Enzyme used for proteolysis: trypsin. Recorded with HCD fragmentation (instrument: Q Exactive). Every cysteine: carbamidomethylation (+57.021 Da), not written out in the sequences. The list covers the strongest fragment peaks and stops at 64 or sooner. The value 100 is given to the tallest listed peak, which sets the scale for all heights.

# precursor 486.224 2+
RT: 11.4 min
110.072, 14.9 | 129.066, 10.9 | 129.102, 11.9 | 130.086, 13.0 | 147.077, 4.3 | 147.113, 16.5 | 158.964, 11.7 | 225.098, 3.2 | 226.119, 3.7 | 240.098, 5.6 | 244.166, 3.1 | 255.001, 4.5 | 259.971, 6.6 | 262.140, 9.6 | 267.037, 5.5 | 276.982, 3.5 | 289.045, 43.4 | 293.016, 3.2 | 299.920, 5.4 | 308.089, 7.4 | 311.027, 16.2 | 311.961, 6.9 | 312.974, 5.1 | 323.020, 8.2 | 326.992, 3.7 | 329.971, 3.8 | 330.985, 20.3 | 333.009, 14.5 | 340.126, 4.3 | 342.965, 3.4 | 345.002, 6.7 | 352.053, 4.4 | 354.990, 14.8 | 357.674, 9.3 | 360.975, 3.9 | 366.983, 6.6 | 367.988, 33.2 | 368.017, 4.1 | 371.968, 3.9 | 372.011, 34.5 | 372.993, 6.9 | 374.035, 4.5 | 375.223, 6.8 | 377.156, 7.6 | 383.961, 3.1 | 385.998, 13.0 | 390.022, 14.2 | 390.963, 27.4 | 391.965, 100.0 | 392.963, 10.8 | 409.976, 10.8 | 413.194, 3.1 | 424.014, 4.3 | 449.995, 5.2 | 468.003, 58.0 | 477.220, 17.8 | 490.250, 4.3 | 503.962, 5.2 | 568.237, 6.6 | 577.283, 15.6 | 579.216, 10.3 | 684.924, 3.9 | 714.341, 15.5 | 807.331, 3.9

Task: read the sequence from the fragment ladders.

In neutral form, the 2+ precursor at m/z 486.224 has a mass of 970.433 Da.

From the C-terminus, the y series, with water plus one proton (19.018) as its origin:
y1 147.113: +128.095 = K
y2 262.140: +115.027 = D
y3 375.223: +113.083 = L/I
y4 490.250: +115.027 = D
y5 577.283: +87.033 = S
y6 714.341: +137.058 = H
From the final y ion to the full peptide (MH+): 257.10 = a gap, perhaps A + W, or C(+57.02) + P, or E + Q

So far the sequence reads (257.10 Da)HSDLDK, with masses in place of the unread parts. Mass does not tell L from I, so L stands for either.

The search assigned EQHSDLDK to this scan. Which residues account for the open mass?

257.10 = EQ (calculated 257.101)
Calculated mass 970.436 Da; observed 970.433 Da.

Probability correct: 99%
Ion assignments:
| m/z | ion |
|---|---|
| 477.220 | parent-H2O(2+) |
| 147.113 | y1 |
| 577.283 | y5 |
| 714.341 | y6 |
| 110.072 | imm. H |
| 130.086 | y1-NH3 |
| 129.102 | y1-H2O |
| 579.216 | b5-H2O |
| 262.140 | y2 |
| 357.674 | y6(2+) |
| 377.156 | b3-H2O |
| 375.223 | y3 |
| 240.098 | b2-H2O |
| 340.126 | int. HSD |
| 490.250 | y4 |
| 807.331 | b7-H2O |
| 413.194 | y7-NH3(2+) |